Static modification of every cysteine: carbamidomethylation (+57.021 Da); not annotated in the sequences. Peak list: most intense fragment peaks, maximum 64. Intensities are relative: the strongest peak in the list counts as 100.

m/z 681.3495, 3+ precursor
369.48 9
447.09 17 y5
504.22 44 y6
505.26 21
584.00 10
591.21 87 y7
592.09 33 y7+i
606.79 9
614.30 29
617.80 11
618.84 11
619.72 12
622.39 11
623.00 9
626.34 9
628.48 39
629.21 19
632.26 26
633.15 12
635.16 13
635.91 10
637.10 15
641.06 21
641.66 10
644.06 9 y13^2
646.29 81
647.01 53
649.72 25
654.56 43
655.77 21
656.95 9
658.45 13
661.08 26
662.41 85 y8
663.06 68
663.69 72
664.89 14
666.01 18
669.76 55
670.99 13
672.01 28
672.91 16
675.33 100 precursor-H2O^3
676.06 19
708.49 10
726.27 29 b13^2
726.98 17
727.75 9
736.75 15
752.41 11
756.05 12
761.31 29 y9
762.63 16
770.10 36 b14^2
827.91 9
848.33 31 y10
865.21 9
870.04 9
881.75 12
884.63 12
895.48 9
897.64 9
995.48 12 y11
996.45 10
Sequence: EALEQGKKYFSVASGGGTGR
Probability correct: 99%
Molecular formula: C88H140N26O30
Calculated mass: 2041.0229 Da
Cleavages seen: 8 of 19
Protein's organism: Eubacterium limosum
Precursor neutral mass: 2041.027 Da

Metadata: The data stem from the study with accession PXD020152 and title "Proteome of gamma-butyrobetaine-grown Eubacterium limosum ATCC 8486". Material from Eubacterium limosum was analysed. Sample conditions: strain: ATCC 8486; genome: CP019962.1; material: cells; treatment: gamma-butyrobetaine as growth substrate; dose: 50 mM; medium: defined anaerobic low salt medium. Proteolysis was carried out with trypsin. The instrument was Orbitrap Fusion. Fragment tolerance: 0.5 m/z.